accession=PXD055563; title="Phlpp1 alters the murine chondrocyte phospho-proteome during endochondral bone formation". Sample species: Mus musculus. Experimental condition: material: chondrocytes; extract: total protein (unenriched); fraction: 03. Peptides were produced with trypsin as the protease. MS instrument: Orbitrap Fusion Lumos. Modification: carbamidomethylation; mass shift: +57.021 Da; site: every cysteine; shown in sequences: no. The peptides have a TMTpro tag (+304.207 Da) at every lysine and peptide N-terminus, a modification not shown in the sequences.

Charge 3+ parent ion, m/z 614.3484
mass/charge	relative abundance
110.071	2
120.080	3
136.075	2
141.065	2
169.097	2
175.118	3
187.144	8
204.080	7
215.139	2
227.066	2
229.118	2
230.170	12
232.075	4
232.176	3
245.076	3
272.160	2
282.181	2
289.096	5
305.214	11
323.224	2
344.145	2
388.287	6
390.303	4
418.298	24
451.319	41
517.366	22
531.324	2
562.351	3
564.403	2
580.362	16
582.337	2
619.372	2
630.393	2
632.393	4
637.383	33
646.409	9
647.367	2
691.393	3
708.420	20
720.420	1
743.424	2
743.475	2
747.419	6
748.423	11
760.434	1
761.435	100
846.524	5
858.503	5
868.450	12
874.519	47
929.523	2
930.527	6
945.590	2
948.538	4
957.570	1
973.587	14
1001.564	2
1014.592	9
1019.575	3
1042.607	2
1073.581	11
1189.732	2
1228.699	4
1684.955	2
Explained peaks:
- b4, 761.435
- b5, 874.519
- y1, 451.319
- y3, 637.383
- b1, 418.298
- b2, 517.366
- y4, 708.420
- y2, 580.362
- b6, 973.587
- y5, 868.450
- tag ion, 305.214
- b3, 646.409
- int(CA-CO), 204.080
- int(CAG), 289.096
- a5, 846.524
- a1, 390.303
- int(CA), 232.075
- y4-NH3, 691.393
- y2-H2O, 562.351
- int(ED), 245.076
- y3-H2O, 619.372
- int(VED), 344.145
- a6, 945.590
- int(ED-H2O), 227.066
- b4-H2O, 743.424
- int(VE), 229.118
Proposed peptide: LVEDLVCAGEK 99%
Chemical formula: C68[13C]14H139N15[15N]4O25S
Calculated monoisotopic mass: 1840.0261 Da
Mass error: -1.5 ppm
Cleavages seen: 10 of 10
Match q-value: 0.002
Protein: HEAT repeat-containing protein 1 (Heatr1, G3X9B1)
Protein positions: 683-693
Taxon: Mus musculus
Observed mass: 1840.023 Da